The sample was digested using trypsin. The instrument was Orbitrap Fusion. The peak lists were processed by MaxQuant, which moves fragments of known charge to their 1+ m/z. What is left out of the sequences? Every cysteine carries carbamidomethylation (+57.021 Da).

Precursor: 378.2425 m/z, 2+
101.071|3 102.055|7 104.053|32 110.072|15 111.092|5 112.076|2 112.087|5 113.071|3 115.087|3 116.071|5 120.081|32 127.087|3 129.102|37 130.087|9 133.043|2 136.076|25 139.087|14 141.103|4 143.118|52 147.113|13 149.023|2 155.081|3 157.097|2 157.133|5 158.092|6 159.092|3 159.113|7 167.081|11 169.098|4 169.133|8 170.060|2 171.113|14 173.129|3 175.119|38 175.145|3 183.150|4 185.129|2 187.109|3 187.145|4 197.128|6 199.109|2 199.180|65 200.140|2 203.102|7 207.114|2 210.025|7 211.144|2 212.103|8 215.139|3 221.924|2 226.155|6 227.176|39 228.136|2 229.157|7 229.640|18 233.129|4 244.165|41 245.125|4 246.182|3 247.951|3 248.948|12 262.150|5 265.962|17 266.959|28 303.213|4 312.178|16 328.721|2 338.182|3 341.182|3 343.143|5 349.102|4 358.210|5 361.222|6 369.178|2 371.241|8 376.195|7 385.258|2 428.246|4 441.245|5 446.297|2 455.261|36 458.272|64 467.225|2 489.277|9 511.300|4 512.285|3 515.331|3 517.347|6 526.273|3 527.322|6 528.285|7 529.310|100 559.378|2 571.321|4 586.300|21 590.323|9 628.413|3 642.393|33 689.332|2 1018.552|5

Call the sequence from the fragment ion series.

The precursor at m/z 378.2425, charge 2+, has a neutral mass of 754.470 Da.

The y-ion series, read from the C-terminus, with a start of 19.018 (water plus a proton):
y1 175.119: +156.101 = R
y2 262.150: +87.031 = S
y3 361.222: +99.072 = V
y4 458.272: +97.050 = P
y5 529.310: +71.038 = A
y6 642.393: +113.083 = L/I
The last y ion falls 113.08 short of MH+, which corresponds to L/I

Answer: the peptide is ILAPVSR, with calculated mass 754.470 Da. Caveat: nothing in these steps tells L from I.

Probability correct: 99%
Peak labels: 175.12 y1 +R, 262.15 y2 +S, 361.22 y3 +V, 458.27 y4 +P, 229.64 y4^2, 529.31 y5 +A, 642.39 y6 +L, 227.18 b2 +IL, 158.09 y1-NH3, 245.13 y2-NH3, 441.25 y4-NH3, 511.30 y5-H2O, 512.29 y5-NH3, 199.18 a2, 112.09 imm. R-NH3